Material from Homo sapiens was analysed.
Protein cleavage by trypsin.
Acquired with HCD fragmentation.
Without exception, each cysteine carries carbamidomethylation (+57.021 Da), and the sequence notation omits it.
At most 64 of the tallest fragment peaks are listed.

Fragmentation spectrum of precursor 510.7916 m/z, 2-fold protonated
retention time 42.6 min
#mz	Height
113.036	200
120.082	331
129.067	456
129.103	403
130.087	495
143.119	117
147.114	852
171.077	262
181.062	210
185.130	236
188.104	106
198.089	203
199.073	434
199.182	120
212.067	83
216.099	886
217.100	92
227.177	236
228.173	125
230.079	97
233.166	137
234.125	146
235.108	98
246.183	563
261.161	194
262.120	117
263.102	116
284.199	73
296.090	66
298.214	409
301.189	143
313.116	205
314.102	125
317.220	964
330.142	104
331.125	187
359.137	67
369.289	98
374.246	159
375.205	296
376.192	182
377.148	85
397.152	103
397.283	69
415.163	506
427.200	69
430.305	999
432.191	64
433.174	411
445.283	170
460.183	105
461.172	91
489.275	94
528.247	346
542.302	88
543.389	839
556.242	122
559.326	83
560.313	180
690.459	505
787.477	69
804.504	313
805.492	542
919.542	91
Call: TNN[Deamidated]FIIAVK, 99%
Modified residues: deamidation on N3; Molecular formula: C47H77N11O14; Error: +3.4 ppm; Matched intensity: 69%; Bonds covered: 7 of 8; Precursor neutral mass: 1019.569 Da; Residues whose order the peaks leave open: T1-N2
What each peak is: 430.305: y4; 317.220: y3; 216.099: b2; 147.114: y1; 543.389: y5; 246.183: y2; 805.492: y7; 690.459: y6; 130.087: y1-NH3; 199.073: b2-NH3; 298.214: internal IIA; 129.103: y1-H2O; 120.082: immonium F; 185.130: internal IA; 227.177: internal II; 313.116: b3-H2O; 198.089: b2-H2O; 261.161: internal FI; 331.125: b3; 445.283: internal FIIA; 374.246: internal FII; 233.166: internal FI-CO; 314.102: b3-NH3; 228.173: y2-H2O; 199.182: internal II-CO; 263.102: internal N[Deamidated]F; 188.104: a2; 460.183: b4-H2O; 235.108: internal N[Deamidated]F-CO; 230.079: internal NN[Deamidated]; 489.275: internal N[Deamidated]FII; 217.100: b2 13C; 461.172: b4-NH3; 377.148: internal NN[Deamidated]F; 284.199: internal IAV; 397.283: internal IIAV